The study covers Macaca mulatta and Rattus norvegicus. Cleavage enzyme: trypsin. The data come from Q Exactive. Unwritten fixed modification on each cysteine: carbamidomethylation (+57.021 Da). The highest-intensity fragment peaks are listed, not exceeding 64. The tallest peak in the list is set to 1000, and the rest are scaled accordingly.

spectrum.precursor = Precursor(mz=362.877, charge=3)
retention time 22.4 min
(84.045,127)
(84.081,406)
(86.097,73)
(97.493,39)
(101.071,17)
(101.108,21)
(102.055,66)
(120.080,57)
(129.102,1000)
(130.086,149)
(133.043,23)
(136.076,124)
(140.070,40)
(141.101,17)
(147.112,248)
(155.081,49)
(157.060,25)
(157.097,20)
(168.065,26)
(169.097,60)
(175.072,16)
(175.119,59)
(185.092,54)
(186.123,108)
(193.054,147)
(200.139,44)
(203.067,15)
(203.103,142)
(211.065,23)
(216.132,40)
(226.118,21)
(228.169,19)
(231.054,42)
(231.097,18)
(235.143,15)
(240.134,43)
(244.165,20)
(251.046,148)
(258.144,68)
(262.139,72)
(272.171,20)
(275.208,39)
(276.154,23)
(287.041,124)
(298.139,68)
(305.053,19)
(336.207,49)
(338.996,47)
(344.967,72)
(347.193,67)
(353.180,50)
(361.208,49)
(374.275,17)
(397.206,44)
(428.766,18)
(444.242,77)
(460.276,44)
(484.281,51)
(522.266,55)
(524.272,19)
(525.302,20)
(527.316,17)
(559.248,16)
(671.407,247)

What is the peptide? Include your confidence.
TEGKPAEVKK
How sure: 0.99

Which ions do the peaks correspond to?
147.112 is y1, 275.208 is y2, 374.275 is y3, 671.407 is y6, 336.207 is y6(2+), 428.766 is y8(2+), 231.097 is b2, 129.102 is y1-H2O, 130.086 is y1-NH3, 484.281 is y9-H2O(2+), 203.103 is a2, 84.045 is immonium E-H2O, 84.081 is immonium K-NH3, 101.108 is immonium K, 102.055 is immonium E

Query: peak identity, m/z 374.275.
The m/z 374.275 peak is y3, meaning the last 3 residues (VKK), charge 1+.

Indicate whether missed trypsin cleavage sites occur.
Missed after K9; count 1.

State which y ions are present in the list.
y1, y2, y3, y6 and y8.

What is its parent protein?
Microtubule-associated protein (MAP4, F7BEU8, Macaca mulatta), residues 1967 to 1976; the same sequence is also encoded elsewhere (other genes: 2).